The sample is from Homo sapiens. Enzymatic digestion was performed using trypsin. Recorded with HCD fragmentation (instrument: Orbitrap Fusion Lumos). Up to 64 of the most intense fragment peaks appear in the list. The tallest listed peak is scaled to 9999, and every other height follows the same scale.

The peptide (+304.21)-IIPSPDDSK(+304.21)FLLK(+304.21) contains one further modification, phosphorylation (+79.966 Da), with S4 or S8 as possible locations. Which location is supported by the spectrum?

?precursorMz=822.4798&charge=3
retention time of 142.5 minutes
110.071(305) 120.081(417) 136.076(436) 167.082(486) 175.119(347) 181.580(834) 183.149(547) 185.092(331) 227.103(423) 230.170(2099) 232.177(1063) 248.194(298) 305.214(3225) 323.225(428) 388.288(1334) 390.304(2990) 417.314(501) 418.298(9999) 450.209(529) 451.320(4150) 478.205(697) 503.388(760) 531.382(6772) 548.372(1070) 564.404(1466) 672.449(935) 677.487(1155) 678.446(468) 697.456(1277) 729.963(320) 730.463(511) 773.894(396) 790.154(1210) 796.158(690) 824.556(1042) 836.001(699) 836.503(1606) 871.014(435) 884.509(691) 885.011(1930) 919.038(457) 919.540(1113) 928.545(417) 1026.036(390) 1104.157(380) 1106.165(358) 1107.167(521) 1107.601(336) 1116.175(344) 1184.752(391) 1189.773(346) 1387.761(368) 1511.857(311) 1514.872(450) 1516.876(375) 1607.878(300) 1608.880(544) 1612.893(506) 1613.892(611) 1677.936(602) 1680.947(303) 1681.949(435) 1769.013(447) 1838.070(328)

Putting the modification on S4 matches y(6)^2+ at 672.449, y(7)^2+ at 729.963 and y(9)^2+ at 836.001; putting it on S8 does not. The location is S4: (+304.21)-IIPS(+79.97)PDDSK(+304.21)FLLK(+304.21).

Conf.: very strong
Peak annotations: 451.320 y(1); 564.404 y(2); 677.487 y(3); 824.556 y(4); 672.449 y(6)^2+; 729.963 y(7)^2+; 836.001 y(9)^2+; 418.298 b(1); 531.382 b(2); 919.038 y(11)-98^2+; 697.456 b(4)-98; 390.304 a(1); 503.388 a(2); 120.081 F immonium; 305.214 whole tag; 730.463 y(7)^2+ iso1